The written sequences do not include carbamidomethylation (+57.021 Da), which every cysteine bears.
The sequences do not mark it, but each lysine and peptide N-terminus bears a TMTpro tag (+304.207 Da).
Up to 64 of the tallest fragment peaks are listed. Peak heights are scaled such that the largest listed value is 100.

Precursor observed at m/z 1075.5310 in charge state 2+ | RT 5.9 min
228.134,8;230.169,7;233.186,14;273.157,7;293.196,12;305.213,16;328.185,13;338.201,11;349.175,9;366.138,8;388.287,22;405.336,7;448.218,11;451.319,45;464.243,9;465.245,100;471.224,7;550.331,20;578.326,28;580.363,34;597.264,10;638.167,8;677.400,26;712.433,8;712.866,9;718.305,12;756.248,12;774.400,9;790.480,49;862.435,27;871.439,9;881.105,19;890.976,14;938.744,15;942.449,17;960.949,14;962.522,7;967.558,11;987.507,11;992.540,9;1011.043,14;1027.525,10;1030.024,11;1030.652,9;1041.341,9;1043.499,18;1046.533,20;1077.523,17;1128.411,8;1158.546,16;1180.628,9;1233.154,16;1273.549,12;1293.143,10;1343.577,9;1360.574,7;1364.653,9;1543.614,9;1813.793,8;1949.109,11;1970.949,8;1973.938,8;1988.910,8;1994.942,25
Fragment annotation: 451.319: y1, 580.363: y2, 942.449: y5, 1043.499: y6, 1273.549: y8, 1360.574: y9, 465.245: b1, 578.326: b2, 677.400: b3, 790.480: b4, 992.540: b6, 1343.577: y9-NH3, 550.331: a2, 305.213: tag ion
Putative peptide: CIVLSDDTCSDEK (prob. 0.99)
PTMs: only the fixed ones
Calculated monoisotopic mass: 2149.0528 Da
Intensity explained: 40%
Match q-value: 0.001
Protein: Transitional endoplasmic reticulum ATPase (VCP, P55072)
Protein positions: 69-81
Stretches of unproven order: C9-D11

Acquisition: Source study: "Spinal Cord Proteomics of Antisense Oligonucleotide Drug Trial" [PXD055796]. The sample derives from Homo sapiens. Recorded for this sample: run type: fraction series; material: spinal cord tissue; extract: high-pH reversed-phase peptide fraction; fraction: 60. Protein digestion was performed with trypsin. Instrument = Orbitrap Astral; fragmentation = HCD.